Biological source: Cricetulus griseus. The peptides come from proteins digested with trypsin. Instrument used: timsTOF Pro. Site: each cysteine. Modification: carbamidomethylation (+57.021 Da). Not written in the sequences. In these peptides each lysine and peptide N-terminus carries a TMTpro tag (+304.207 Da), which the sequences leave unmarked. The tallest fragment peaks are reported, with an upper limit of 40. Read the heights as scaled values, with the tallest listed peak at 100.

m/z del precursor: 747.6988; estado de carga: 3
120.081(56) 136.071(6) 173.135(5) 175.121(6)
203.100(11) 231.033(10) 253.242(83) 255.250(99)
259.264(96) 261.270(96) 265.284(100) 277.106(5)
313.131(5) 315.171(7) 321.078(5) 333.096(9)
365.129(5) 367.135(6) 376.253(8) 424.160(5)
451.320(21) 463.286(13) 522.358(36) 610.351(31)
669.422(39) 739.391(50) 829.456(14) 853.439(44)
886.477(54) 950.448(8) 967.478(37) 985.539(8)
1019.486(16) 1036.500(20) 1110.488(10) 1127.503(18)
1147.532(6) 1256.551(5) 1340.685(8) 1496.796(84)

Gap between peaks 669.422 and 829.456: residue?
Here the gap is 160.034, a match for cysteine (C) with carbamidomethylation with its residue mass of 160.031.

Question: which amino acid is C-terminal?
Lysine (K)

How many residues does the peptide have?
Residues: 14.

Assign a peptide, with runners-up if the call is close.
  ASFENNCEVGCFAK | firm, 99%

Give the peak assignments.
y1	451.320
y2	522.358
y3	669.422
y4	829.456
y5	886.477
y6	985.539
b1	376.253
b2	463.286
b3	610.351
b4	739.391
b5	853.439
b6	967.478
b7	1127.503
b8	1256.551
b6-NH3	950.448
b7-NH3	1110.488
int(GCF)	365.129
Imm-F	120.081

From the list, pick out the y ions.
y1, y2, y3, y4, y5 and y6.

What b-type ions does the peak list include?
b1, b2, b3, b4, b5, b6, b7 and b8.